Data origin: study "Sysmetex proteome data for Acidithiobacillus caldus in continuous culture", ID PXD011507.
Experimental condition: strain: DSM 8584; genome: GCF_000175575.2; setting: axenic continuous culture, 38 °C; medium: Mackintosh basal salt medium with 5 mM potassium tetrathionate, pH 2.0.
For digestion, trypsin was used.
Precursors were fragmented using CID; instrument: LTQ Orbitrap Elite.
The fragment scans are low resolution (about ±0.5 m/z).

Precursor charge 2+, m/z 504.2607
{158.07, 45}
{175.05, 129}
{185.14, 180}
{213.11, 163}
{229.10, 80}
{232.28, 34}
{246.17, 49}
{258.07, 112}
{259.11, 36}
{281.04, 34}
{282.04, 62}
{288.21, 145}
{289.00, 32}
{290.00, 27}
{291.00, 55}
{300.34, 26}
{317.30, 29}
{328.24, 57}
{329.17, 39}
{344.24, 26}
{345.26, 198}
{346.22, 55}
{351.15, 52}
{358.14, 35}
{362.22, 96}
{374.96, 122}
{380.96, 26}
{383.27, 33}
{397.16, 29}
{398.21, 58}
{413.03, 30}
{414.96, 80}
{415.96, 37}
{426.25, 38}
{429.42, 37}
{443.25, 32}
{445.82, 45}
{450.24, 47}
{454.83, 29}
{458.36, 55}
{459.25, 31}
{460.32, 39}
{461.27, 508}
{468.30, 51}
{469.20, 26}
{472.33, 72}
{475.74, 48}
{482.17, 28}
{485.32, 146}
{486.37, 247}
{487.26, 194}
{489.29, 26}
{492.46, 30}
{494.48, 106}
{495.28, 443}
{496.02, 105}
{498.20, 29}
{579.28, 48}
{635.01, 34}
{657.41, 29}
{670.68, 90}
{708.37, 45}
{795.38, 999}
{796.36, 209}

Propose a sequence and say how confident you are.
VISEEVGM(ox)K
Confidence: high

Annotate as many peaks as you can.
| m/z | ion |
|---|---|
| 185.14 | a2 |
| 213.11 | b2 |
| 351.15 | y3 |
| 450.24 | y4 |
| 495.28 | precursor-H2O++ |
| 579.28 | y5 |
| 657.41 | b6 |
| 708.37 | y6 |
| 795.38 | y7 |
| 796.36 | y7 M+1 |

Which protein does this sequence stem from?
Chaperonin GroEL (groEL, A0A1E7YW66), residues 300 to 308.

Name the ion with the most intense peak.
The m/z 795.38 peak is y7, meaning the last 7 residues (SEEVGMK), charge 1+.

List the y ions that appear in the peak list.
y3, y4, y5, y6 and y7.